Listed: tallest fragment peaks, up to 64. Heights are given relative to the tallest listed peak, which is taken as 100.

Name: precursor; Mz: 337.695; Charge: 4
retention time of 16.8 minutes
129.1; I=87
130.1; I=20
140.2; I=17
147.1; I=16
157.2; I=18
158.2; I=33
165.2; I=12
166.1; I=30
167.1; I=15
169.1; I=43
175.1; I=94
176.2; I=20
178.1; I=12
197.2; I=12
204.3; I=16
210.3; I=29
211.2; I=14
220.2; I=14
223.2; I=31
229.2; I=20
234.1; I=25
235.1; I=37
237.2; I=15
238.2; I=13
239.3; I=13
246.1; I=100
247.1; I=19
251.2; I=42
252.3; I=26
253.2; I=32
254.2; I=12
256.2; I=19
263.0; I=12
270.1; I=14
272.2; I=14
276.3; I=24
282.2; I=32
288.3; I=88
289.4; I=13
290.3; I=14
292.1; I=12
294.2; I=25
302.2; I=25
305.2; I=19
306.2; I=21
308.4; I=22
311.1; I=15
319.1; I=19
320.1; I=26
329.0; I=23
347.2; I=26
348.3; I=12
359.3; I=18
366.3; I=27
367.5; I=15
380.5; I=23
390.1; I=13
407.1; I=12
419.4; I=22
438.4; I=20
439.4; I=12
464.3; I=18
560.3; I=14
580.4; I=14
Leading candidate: GVHLRPVNQTAR
Confidence: 0.75
Next best: none close
Peaks accounted for: a2 = 129.1; b2 or y1-H2O = 157.2; y1 = 175.1; y2 = 246.1; b5^2 = 282.2; b3 = 294.2; y3 = 347.2; b7^2 = 380.5; b4 = 407.1

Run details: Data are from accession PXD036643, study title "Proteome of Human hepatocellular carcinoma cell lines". Species: Homo sapiens. The sample: run type: fraction series; strain: HCCLM3; material: cultured cells; health: hepatocellular carcinoma; medium: DMEM with 10% fetal bovine serum; extract: whole-cell lysate tryptic peptides, high-pH reversed-phase fractionated; fraction: 5. Protease: trypsin. For these measurements the instrument was Q Exactive HF and fragmentation was done by HCD. Expect fragment mass errors of up to 0.5 m/z.